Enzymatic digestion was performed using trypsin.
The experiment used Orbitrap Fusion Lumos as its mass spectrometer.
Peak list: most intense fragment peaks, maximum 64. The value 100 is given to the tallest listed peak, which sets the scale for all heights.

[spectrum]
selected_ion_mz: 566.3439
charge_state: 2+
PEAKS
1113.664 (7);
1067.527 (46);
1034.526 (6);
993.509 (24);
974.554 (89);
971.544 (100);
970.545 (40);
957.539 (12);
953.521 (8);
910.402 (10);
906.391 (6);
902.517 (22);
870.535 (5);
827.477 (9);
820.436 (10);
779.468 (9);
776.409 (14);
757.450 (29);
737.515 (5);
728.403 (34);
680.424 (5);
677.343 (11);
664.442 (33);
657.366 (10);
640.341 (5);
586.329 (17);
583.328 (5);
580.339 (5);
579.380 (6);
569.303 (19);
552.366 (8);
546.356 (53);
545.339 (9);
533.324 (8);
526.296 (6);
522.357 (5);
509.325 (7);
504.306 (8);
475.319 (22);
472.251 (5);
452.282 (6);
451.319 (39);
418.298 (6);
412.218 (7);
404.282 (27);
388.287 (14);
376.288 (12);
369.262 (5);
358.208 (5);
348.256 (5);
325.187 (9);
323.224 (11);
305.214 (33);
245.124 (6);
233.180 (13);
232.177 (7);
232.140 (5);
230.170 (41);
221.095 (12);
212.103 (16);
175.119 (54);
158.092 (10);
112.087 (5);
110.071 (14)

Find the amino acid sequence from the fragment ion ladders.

The neutral mass calculated from the precursor m/z 566.3439 and charge 2+ is 1130.673 Da.

y ions: C-terminus first, starting mass water plus a proton (19.018):
y1 175.119: +156.101 = R
y ion 586.329: +411.210 = a gap, not read here
y ion 657.366: +71.037 = A
y ion 728.403: +71.037 = A
What is left from the last y ion to MH+: 403.28 = V with the terminal +304.21

b series from the N-terminal end, starting value H+ (1.007):
b1 404.282: +403.275 = V with the terminal +304.21
b2 475.319: +71.037 = A
b3 546.356: +71.037 = A
b5 757.450: +211.094 = a gap (could be N + P, in either order)
b6 870.535: +113.085 = L/I
Step from the final b ion to the whole peptide (MH+ - H2O): 243.13 = a gap (could be R + S, in either order)

Between the cleavages of b 870.535 and y 175.119, by the precursor mass: 87.03 = S

From these steps alone: (+304.21)-VAA(211.094 Da)LSR. Any L could be I.

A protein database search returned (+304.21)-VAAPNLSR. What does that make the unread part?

PN accounts for the 211.094 gap (calc. 211.096).
Total: 1130.673 Da calculated, 1130.673 Da from the precursor.

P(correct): 0.99
What each peak is: 175.119 = y(1), 586.329 = y(5), 657.366 = y(6), 728.403 = y(7), 404.282 = b(1), 475.319 = b(2), 546.356 = b(3), 757.450 = b(5), 870.535 = b(6), 158.092 = y(1)-NH3, 245.124 = y(2)-NH3, 358.208 = y(3)-NH3, 472.251 = y(4)-NH3, 569.303 = y(5)-NH3, 640.341 = y(6)-NH3, 376.288 = a(1), 325.187 = internal-PNL, 412.218 = internal-PNLS, 112.087 = R-NH3 immonium, 305.214 = cleaved tag